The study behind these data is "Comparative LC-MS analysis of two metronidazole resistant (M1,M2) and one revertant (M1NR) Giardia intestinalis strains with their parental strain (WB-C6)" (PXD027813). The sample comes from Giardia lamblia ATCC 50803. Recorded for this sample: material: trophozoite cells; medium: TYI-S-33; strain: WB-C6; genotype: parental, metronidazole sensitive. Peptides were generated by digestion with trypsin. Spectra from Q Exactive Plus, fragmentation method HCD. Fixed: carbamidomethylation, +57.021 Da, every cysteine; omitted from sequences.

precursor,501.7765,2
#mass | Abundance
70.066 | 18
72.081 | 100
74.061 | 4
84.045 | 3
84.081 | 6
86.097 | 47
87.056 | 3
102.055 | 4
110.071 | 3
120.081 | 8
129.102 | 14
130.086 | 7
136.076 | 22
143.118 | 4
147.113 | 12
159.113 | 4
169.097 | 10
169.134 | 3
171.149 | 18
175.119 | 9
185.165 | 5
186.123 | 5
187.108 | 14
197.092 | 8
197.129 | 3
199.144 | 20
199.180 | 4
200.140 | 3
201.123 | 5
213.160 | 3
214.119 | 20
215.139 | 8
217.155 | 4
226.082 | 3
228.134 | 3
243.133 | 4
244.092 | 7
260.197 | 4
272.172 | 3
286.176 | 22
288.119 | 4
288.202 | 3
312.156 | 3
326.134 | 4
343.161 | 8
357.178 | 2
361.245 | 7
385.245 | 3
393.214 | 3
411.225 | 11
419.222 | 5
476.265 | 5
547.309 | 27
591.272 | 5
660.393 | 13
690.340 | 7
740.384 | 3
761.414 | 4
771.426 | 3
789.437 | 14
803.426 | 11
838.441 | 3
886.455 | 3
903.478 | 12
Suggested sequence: VNEIADTLK (near certain, 99%)
Modified residues: none | Formula: C43H75N11O16 | Theoretical neutral mass: 1001.5393 Da | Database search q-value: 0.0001 | Organism: Giardia intestinalis | Observed mass: 1001.538 Da | Stretches of unproven order: A5-D6
Annotation: 72.081 -> immonium V | 74.061 -> immonium T | 84.045 -> immonium E-H2O | 84.081 -> immonium K-NH3 | 86.097 -> immonium L/I | 87.056 -> immonium N | 102.055 -> immonium E | 129.102 -> y_1-H2O | 130.086 -> y_1-NH3 | 147.113 -> y_1 | 186.123 -> a_2 | 197.092 -> b_2-NH3 | 197.129 -> TL-H2O internal | 214.119 -> b_2 | 215.139 -> TL internal | 226.082 -> NE-H2O internal | 243.133 -> EI internal | 244.092 -> NE internal | 260.197 -> y_2 | 288.119 -> ADT internal | 326.134 -> b_3-NH3 | 343.161 -> b_3 | 357.178 -> NEI internal | 361.245 -> y_3 | 547.309 -> y_5 | 660.393 -> y_6 | 771.426 -> y_7-H2O | 789.437 -> y_7 | 886.455 -> y_8-NH3 | 903.478 -> y_8